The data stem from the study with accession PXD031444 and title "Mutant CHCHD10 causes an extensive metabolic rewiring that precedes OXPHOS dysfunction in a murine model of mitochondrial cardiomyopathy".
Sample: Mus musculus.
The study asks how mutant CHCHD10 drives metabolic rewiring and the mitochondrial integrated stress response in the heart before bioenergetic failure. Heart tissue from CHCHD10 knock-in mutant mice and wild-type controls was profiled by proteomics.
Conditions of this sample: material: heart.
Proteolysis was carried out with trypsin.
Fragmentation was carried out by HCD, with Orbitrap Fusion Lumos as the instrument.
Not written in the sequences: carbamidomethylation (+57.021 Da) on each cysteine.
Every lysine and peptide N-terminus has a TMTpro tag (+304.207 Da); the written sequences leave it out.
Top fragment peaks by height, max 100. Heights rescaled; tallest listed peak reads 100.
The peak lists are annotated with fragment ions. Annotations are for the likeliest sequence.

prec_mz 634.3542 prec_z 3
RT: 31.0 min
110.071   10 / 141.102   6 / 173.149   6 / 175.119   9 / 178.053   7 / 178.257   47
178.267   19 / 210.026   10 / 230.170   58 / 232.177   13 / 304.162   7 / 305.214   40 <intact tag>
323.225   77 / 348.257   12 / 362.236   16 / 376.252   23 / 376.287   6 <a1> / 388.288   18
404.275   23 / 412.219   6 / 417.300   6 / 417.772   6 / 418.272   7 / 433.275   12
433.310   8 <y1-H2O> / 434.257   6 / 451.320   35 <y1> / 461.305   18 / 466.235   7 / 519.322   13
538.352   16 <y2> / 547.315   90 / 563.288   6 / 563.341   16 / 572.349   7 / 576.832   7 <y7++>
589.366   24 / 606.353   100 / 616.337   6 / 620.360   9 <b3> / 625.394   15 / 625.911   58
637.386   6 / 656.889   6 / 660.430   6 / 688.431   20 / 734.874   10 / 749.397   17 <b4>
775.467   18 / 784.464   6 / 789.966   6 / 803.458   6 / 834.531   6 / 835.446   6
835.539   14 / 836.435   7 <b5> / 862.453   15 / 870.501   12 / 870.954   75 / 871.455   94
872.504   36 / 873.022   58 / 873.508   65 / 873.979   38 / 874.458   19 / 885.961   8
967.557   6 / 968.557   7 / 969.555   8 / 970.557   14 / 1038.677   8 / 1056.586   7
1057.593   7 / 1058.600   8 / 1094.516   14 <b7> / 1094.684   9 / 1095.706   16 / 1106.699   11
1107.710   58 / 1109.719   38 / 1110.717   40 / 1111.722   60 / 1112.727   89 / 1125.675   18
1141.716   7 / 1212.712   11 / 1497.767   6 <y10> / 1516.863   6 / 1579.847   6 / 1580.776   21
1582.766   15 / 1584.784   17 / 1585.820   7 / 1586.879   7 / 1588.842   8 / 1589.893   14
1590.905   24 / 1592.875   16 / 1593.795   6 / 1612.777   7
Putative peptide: VSEESEELRSK 90%
Chemical formula: C68[13C]14H139N17[15N]4O29 | Theoretical neutral mass: 1900.0399 Da | Matched intensity: 8% | Taxon: Mus musculus